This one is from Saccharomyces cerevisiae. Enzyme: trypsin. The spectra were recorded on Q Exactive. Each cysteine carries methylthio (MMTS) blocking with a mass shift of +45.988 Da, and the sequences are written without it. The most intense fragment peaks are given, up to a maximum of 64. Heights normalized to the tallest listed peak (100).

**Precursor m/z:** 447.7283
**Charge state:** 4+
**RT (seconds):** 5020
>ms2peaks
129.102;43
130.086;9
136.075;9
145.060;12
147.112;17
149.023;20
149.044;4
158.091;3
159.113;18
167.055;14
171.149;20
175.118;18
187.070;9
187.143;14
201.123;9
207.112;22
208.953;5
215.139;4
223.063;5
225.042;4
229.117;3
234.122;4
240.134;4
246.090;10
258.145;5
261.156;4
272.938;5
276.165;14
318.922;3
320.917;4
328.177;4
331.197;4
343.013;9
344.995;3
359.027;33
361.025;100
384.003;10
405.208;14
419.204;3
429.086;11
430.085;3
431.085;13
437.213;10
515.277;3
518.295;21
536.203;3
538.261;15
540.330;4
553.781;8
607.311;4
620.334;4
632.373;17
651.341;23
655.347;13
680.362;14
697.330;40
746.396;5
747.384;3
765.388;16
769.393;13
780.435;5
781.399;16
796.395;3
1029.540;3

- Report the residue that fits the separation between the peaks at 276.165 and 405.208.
  A gap of 129.043 fits glutamate (E), residue mass 129.043.

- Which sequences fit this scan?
  SGEVKEEFLNHIETR
ID confidence: near certain

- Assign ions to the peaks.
  145.060: b(2), 158.091: y(1)-NH3, 175.118: y(1), 276.165: y(2), 328.177: y(5)^2+, 405.208: y(3), 515.277: y(8)^2+, 518.295: y(4), 655.347: y(5), 769.393: y(6), 1029.540: y(8)
Probably mixed in: MNLTFDR (2+), giving 246.090: b(2), 437.213: y(3), 538.261: y(4), 651.341: y(5), 765.388: y(6)